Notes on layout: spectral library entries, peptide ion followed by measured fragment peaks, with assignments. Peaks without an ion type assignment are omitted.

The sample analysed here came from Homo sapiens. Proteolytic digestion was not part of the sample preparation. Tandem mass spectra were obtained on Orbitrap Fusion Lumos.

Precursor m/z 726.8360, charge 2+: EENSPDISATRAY
202.081 3 int. NS
213.086 4 int. PD
231.097 6 a2
241.081 5 b2-18
259.092 5 b2
355.124 8 b3-18
373.134 4 b3
414.162 3 int. NSPD
442.156 8 b4-18
460.164 2 b4
510.266 5 y4
540.770 3 y10^2
581.300 7 y5
654.236 3 b6-18
668.335 43 y6
781.417 13 y7
785.334 3 b7
896.448 9 y8
975.484 3 y9-18
993.497 100 y9
1080.531 13 y10
1194.571 16 y11
Chance of being right: 99%

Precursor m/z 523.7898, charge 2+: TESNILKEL
132.102 17 y1
202.082 6 int. SN
203.102 68 a2
231.097 61 b2
242.186 13 int. LK
243.133 21 y2-18
261.144 4 y2
315.165 18 int. SNI
318.129 6 b3
371.227 6 y3-18
389.238 37 y3
414.160 4 b4-18
428.250 14 int. SNIL
432.171 8 b4
484.312 5 y4-18
502.323 32 y4
517.260 7 a5
527.245 5 b5-18
528.227 6 b5-17
545.256 13 b5
615.407 10 y5
640.328 5 b6-18
641.314 4 b6-17
658.340 7 b6
729.448 13 y6
798.472 6 y7-18
816.481 100 y7
897.468 11 b8-18
915.477 23 b8
945.526 7 y8
1046.572 13 prec
Chance of being right: 99%

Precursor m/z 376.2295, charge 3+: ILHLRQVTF
110.071 15 imm H
120.081 100 imm F
166.086 50 y1
199.180 21 a2
227.175 6 b2
267.134 6 y2
364.233 14 b3
398.252 3 int. LRQ
407.250 6 int. HLR
497.318 2 int. LRQV
520.334 2 int. LHLR
535.309 30 int. HLRQ
633.419 18 b5
733.482 22 a6
745.435 5 y6-18
761.477 83 b6
763.440 6 y6
832.554 54 a7
860.545 21 b7
882.491 8 y7-18
900.510 4 y7
943.584 5 b8-18
961.588 3 b8
Chance of being right: 99%

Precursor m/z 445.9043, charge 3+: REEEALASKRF
120.081 2 imm F
272.621 1 b4^2
286.150 1 b2
322.187 2 y2
415.192 8 b3
440.234 2 prec-17^3
443.272 2 int. ASKR
450.281 6 y3
516.240 4 a4
520.287 1 y4-17
537.313 46 y4
544.235 38 b4
587.277 10 a5
590.340 2 y5-18
591.323 3 y5-17
597.262 2 b5-18
608.350 83 y5
615.272 81 b5
700.361 7 a6
721.434 24 y6
728.356 26 b6
771.400 2 a7
792.472 7 y7
799.393 4 b7
1335.697 100 prec
Chance of being right: 99%